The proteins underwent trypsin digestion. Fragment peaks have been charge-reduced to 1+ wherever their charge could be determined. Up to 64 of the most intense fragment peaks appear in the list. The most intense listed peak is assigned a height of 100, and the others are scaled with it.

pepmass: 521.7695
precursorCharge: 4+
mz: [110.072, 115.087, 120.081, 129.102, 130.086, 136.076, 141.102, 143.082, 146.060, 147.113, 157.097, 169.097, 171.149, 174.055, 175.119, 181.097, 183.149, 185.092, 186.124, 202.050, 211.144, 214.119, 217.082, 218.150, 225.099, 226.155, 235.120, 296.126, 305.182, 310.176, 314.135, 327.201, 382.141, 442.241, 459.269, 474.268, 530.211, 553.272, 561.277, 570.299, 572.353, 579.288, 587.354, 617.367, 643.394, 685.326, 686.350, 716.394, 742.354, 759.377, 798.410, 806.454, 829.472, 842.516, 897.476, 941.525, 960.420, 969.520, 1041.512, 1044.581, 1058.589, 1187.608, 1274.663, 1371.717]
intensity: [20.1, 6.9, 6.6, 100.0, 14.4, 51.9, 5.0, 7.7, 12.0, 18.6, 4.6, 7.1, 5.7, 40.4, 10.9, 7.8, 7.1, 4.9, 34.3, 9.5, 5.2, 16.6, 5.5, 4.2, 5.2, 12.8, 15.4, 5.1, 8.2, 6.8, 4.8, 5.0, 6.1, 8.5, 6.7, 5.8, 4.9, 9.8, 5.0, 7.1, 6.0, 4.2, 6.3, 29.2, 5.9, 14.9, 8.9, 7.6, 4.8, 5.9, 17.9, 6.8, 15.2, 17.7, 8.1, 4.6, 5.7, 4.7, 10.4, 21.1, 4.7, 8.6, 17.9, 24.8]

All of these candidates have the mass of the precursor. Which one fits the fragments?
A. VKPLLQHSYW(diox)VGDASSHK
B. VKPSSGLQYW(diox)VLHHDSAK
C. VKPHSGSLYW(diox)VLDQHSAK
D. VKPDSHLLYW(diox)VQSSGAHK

C - VKPHSGSLYW(diox)VLDQHSAK. b and y ions matched to peaks: 1 for A, 3 for B, 10 for C and 1 for D.

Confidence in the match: 0.90
Fragment ions: 110.072 [H immonium] | 129.102 [y1-H2O] | 130.086 [y1-NH3] | 136.076 [Y immonium] | 147.113 [y1] | 211.144 [b2-NH3] | 218.150 [y2] | 305.182 [y3] | 442.241 [y4] | 553.272 [y5-NH3] | 570.299 [y5] | 579.288 [PHSGSL internal] | 685.326 [y6] | 759.377 [y13-H2O^2] | 798.410 [y7] | 806.454 [b8] | 897.476 [y8] | 941.525 [a9] | 969.520 [b9]